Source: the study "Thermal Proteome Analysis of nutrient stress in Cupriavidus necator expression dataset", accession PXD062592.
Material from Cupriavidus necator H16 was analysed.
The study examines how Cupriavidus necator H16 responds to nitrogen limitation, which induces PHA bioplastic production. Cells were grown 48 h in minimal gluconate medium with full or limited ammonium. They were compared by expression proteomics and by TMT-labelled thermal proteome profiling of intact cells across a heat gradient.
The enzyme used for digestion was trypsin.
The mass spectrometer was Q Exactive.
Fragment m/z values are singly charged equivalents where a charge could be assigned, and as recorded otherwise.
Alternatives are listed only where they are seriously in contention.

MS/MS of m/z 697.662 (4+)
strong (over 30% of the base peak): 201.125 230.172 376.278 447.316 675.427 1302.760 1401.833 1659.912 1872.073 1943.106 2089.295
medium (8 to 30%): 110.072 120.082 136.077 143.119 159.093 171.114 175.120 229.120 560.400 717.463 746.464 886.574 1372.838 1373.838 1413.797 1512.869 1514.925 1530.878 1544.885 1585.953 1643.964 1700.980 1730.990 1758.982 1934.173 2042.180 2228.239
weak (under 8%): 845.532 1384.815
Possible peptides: {"DIEPDK(tmt)FK(tmt)NNVLAVADLAK(tmt)": 0.99}
Modified residues: a TMT 6/10/11-plex tag on K6, a TMT 6/10/11-plex tag on K8 and a TMT 6/10/11-plex tag on K19 | Elemental formula: C118[13C]12H214N27[15N]3O36 | Calculated mass: 2786.6151 Da | Explained intensity: 62% | Bonds covered: 10 of 18 | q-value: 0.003 | Taxon: Cupriavidus necator | Neutral mass: 2786.619 Da
Assignments:
- 120.08: imm F
- 143.12: internal-AV-CO
- 171.11: internal-AV
- 201.13: a2
- 229.12: b2
- 230.17: whole tag
- 376.28: y1
- 447.32: y2
- 560.40: y3
- 675.43: y4
- 746.46: y5
- 845.53: y6
- 1659.91: b10
- 1730.99: a11
- 1758.98: b11
- 1872.07: b12
- 1943.11: b13
- 2042.18: b14
- 2228.24: b16